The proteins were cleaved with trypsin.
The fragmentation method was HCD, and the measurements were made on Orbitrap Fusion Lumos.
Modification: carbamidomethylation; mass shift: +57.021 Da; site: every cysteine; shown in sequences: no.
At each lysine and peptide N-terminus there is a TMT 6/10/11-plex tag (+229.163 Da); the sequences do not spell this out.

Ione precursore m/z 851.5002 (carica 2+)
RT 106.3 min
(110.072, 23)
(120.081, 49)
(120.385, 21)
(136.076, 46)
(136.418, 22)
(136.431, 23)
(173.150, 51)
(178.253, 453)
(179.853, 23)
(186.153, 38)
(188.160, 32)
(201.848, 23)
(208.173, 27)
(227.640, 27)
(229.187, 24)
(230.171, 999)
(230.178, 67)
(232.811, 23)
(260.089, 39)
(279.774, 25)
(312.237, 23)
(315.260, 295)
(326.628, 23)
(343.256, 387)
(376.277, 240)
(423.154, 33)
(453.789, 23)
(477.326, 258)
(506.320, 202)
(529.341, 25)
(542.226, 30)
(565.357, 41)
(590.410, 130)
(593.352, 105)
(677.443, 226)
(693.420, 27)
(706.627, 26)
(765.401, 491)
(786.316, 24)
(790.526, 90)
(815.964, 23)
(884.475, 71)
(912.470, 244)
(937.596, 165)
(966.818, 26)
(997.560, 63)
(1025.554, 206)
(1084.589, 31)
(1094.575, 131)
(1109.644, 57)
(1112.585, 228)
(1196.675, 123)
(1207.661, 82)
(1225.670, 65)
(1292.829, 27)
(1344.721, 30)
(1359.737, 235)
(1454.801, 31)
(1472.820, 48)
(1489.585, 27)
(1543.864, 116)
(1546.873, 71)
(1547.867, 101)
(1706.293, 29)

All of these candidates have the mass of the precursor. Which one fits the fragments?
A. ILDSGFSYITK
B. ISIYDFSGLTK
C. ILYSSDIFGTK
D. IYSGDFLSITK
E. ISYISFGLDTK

IYSGDFLSITK, candidate D. Matched b and y ion counts: 7 for A, 7 for B, 5 for C, 17 for D and 8 for E.

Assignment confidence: 99%
Matched peaks: 120.08 F immonium | 136.08 Y immonium | 230.17 intact tag | 260.09 int. SGD | 315.26 a1 | 343.26 b1 | 376.28 y1 | 423.15 int. YSGD | 477.33 y2 | 506.32 b2 | 565.36 a3 | 590.41 y3 | 593.35 b3 | 677.44 y4 | 765.40 b5 | 790.53 y5 | 884.48 a6 | 912.47 b6 | 937.60 y6 | 997.56 a7 | 1025.55 b7 | 1084.59 a8 | 1094.58 b8-H2O | 1109.64 y8 | 1112.59 b8 | 1196.68 y9 | 1207.66 b9-H2O | 1225.67 b9 | 1359.74 y10